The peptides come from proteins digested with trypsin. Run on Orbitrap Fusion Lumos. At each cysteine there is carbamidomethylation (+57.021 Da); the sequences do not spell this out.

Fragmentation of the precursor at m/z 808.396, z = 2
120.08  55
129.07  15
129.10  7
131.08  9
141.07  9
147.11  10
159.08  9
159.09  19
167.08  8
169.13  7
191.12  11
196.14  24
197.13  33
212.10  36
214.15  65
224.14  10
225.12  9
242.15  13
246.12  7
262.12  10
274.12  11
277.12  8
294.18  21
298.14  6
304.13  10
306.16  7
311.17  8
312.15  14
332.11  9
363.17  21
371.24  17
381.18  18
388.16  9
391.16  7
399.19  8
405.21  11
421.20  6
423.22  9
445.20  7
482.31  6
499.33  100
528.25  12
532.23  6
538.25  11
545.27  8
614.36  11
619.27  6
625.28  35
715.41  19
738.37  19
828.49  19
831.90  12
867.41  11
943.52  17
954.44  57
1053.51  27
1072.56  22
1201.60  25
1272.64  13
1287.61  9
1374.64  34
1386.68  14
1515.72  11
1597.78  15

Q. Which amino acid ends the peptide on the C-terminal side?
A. Lysine (K).

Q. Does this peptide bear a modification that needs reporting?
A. No, there is none to report.

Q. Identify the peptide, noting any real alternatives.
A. QISSFVSEISDEFK
Conf.: near certain, 99%

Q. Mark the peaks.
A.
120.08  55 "Imm-F"
129.07  15 "?"
129.10  7 "y1-H2O"
131.08  9 "?"
141.07  9 "?"
147.11  10 "y1"
159.08  9 "?"
159.09  19 "?"
167.08  8 "?"
169.13  7 "?"
191.12  11 "?"
196.14  24 "?"
197.13  33 "?"
212.10  36 "?"
214.15  65 "a2"
224.14  10 "b2-H2O"
225.12  9 "b2-NH3"
242.15  13 "b2"
246.12  7 "?"
262.12  10 "?"
274.12  11 "?"
277.12  8 "internal-EF"
294.18  21 "y2"
298.14  6 "?"
304.13  10 "?"
306.16  7 "?"
311.17  8 "b3-H2O"
312.15  14 "b3-NH3"
332.11  9 "internal-SDE"
363.17  21 "?"
371.24  17 "?"
381.18  18 "?"
388.16  9 "?"
391.16  7 "?"
399.19  8 "b4-NH3"
405.21  11 "y3-H2O"
421.20  6 "?"
423.22  9 "y3"
445.20  7 "?"
482.31  6 "?"
499.33  100 "?"
528.25  12 "?"
532.23  6 "?"
538.25  11 "y4"
545.27  8 "b5-H2O"
614.36  11 "?"
619.27  6 "?"
625.28  35 "y5"
715.41  19 "?"
738.37  19 "y6"
828.49  19 "?"
831.90  12 "?"
867.41  11 "y7"
943.52  17 "?"
954.44  57 "y8"
1053.51  27 "y9"
1072.56  22 "?"
1201.60  25 "?"
1272.64  13 "?"
1287.61  9 "y11"
1374.64  34 "y12"
1386.68  14 "?"
1515.72  11 "?"
1597.78  15 "?"

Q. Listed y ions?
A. y1, y2, y3, y4, y5, y6, y7, y8, y9, y11 and y12.

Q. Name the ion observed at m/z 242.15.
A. That peak, m/z 242.15, is b2: the first 2 residues (QI), charge 1+.

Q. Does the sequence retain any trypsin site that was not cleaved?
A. Missed cleavages: none.

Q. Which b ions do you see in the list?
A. b2.